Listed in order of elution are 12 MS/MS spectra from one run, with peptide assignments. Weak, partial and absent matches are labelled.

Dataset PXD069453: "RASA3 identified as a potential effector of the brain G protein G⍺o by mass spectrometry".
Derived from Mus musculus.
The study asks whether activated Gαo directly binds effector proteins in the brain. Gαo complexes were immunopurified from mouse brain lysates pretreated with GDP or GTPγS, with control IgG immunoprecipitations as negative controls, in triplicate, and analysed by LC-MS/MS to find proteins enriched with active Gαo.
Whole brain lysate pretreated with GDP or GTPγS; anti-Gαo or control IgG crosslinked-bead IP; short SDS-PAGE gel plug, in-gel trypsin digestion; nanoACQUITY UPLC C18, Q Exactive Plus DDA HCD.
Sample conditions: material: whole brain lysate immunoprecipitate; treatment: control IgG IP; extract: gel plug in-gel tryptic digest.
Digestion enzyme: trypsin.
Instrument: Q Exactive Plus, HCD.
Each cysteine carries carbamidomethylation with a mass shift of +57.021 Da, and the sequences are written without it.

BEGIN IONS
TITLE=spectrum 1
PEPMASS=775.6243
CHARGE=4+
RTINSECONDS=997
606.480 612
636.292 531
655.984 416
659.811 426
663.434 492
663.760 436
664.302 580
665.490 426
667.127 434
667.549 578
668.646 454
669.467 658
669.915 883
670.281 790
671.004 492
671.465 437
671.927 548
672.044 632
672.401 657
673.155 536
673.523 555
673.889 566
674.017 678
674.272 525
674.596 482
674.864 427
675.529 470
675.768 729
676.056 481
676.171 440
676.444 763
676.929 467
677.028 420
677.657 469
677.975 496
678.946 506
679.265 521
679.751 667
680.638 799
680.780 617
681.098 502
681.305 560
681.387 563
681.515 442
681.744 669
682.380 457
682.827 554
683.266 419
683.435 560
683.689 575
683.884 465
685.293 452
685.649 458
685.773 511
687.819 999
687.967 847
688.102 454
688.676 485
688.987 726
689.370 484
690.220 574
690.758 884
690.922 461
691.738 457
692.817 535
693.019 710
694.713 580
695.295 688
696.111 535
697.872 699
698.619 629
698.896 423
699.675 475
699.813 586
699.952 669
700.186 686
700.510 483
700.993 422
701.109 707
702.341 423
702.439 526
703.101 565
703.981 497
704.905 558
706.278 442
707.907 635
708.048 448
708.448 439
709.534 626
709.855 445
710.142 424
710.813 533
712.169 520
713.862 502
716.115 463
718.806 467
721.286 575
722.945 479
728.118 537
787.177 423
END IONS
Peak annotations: none
Candidate: no peptide assigned

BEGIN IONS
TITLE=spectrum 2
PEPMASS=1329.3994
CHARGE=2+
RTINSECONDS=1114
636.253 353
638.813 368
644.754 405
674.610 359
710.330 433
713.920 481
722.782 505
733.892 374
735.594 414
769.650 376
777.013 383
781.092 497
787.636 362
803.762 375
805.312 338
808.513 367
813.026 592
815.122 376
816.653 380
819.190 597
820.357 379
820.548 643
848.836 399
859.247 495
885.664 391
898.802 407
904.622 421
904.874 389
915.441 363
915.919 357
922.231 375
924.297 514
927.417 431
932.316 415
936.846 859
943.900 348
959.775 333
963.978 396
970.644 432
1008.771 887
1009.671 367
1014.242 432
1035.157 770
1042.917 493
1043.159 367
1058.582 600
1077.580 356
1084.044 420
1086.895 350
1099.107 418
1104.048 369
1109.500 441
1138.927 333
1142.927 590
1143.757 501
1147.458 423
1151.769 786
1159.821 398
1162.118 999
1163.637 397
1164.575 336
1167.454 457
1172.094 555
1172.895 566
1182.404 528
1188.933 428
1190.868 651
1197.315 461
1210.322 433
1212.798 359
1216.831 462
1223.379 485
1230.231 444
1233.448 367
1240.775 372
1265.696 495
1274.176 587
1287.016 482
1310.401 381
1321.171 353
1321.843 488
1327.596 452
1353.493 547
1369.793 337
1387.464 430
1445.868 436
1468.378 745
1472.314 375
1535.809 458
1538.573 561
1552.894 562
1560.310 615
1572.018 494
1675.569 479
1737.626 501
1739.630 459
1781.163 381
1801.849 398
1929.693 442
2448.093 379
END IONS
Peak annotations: none
Candidate: no reliable match

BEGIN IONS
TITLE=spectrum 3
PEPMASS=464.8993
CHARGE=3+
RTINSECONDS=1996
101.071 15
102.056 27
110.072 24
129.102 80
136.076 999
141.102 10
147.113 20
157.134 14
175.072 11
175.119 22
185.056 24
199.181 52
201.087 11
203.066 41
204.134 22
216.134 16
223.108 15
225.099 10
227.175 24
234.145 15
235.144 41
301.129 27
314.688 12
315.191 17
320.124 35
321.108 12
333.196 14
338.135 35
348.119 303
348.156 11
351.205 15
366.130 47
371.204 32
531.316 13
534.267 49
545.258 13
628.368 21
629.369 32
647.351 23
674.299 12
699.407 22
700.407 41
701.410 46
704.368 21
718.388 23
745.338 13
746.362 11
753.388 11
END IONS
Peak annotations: none
Candidate: unassigned

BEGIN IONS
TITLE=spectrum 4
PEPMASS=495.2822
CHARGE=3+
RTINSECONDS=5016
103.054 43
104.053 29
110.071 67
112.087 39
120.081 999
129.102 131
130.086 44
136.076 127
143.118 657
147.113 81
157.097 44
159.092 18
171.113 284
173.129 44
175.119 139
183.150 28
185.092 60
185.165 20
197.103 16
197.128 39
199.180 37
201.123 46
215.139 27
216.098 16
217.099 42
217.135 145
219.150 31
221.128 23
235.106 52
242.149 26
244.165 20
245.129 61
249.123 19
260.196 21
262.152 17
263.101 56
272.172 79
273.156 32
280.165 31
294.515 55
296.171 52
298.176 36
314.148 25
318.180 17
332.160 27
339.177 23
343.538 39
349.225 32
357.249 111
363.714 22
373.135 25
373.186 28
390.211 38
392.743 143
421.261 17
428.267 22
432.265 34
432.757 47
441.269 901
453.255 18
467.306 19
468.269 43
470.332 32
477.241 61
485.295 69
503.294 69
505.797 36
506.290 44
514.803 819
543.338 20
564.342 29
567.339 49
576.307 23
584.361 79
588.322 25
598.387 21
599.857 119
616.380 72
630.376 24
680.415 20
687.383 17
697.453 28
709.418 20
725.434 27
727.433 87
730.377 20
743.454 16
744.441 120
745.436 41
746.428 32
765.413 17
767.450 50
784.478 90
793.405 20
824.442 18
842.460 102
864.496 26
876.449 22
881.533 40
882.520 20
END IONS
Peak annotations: none
Candidate: unknown

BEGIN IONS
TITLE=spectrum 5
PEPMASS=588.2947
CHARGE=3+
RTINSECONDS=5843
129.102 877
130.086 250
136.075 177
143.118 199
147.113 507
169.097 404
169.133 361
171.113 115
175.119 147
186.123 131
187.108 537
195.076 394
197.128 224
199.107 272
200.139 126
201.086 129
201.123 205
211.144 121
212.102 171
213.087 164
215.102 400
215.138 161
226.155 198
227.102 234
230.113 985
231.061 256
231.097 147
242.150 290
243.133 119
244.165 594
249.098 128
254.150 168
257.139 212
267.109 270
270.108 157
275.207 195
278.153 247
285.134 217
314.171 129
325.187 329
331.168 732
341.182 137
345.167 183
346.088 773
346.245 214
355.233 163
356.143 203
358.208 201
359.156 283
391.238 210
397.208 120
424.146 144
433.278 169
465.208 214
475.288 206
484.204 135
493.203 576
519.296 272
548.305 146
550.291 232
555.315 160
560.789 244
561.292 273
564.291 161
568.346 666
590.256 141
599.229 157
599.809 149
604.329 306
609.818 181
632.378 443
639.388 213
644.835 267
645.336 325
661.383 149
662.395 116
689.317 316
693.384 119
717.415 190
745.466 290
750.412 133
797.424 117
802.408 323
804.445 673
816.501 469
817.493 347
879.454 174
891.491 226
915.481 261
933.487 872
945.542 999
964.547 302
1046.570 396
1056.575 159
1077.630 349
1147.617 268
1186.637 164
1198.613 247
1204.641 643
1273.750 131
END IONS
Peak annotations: none
Candidate: none found

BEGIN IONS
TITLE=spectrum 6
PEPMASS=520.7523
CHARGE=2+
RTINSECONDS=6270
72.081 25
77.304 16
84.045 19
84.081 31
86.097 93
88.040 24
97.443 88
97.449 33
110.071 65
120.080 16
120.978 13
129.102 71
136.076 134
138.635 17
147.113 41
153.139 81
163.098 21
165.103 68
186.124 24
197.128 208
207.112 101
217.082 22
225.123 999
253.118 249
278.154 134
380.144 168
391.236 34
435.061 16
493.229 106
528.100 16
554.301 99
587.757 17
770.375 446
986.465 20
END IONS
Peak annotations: none
Candidate: none found

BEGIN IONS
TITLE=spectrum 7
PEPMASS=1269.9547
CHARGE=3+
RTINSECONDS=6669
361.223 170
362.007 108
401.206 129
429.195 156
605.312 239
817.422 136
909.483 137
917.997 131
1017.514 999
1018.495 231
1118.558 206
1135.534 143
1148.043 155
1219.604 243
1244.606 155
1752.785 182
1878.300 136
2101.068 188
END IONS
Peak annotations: none
Candidate: unidentified

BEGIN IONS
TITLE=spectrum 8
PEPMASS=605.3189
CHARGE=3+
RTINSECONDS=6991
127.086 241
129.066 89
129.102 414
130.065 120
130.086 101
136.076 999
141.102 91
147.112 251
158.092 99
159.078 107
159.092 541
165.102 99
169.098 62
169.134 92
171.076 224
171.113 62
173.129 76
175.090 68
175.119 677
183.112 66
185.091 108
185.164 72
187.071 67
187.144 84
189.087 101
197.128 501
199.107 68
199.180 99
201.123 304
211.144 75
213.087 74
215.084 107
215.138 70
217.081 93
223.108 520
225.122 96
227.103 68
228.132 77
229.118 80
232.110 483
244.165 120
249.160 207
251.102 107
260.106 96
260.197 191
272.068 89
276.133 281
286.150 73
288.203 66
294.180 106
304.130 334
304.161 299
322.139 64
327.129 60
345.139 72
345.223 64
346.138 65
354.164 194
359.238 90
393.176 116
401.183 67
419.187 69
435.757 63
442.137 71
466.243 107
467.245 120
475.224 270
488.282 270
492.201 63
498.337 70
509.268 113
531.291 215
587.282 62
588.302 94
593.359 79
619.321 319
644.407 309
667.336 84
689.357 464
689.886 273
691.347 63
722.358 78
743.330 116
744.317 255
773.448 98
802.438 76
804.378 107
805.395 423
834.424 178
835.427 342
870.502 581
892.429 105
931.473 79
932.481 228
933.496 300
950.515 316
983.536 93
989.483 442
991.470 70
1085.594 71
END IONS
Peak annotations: none
Candidate: unidentified

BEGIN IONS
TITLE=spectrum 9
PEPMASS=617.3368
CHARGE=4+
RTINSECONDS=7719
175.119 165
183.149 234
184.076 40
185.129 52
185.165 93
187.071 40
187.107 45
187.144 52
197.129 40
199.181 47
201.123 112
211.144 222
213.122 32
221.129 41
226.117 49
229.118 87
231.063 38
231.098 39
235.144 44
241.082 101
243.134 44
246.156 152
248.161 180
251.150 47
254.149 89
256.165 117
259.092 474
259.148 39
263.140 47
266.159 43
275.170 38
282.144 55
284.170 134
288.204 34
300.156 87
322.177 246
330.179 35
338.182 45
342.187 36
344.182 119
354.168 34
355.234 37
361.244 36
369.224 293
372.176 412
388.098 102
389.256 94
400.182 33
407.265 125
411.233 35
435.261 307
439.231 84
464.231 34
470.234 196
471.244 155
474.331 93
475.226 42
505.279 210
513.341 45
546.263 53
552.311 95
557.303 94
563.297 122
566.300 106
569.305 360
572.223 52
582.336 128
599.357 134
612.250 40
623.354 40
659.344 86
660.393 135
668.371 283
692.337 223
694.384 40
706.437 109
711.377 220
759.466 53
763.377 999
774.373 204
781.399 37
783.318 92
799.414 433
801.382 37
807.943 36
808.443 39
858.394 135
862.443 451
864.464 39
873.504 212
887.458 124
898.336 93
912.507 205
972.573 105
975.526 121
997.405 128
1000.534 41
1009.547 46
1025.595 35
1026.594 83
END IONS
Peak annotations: none
Candidate: no confident match
Part of the spectrum fits: FSLIDLAGNER/2 at m/z 617.83, with y1+ 175.119, y4+ 475.226, y5+ 546.263, y6+ 659.344, y7+ 774.373, y8+ 887.458

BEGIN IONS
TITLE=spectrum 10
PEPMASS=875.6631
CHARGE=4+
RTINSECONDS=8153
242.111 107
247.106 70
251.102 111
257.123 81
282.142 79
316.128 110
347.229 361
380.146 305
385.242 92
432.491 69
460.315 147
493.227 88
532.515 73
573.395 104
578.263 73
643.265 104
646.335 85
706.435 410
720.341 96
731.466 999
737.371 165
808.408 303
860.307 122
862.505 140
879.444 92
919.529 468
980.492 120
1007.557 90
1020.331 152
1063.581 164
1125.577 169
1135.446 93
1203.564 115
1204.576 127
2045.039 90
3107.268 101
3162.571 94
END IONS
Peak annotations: none
Candidate: no reliable match

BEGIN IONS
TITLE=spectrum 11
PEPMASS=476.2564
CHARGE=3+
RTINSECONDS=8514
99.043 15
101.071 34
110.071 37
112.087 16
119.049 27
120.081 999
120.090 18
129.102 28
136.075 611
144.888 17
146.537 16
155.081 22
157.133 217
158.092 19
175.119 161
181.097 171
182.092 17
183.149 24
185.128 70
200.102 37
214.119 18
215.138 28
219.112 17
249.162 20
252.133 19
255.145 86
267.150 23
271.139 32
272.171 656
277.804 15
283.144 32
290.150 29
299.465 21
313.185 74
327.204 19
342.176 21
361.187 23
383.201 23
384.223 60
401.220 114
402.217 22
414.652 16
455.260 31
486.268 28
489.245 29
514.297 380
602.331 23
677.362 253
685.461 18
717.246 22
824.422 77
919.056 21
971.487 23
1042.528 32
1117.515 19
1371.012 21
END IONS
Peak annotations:
175.119 y1+ +R
272.171 y2+ +P
514.297 y4+ +IE
214.119 b2+ +VN
271.139 b3+ +G
158.092 y1-NH3+
255.145 y2-NH3+
383.201 y3-H2O+
112.087 imm(R-NH3)
Candidate: VNGRPLEM[Oxidation]IEPR [likely, 65%]

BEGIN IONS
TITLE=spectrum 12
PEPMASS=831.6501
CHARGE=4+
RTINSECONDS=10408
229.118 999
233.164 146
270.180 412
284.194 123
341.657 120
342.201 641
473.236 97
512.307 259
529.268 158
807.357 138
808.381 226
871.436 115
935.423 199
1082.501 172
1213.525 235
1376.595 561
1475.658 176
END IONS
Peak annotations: none
Candidate: unidentified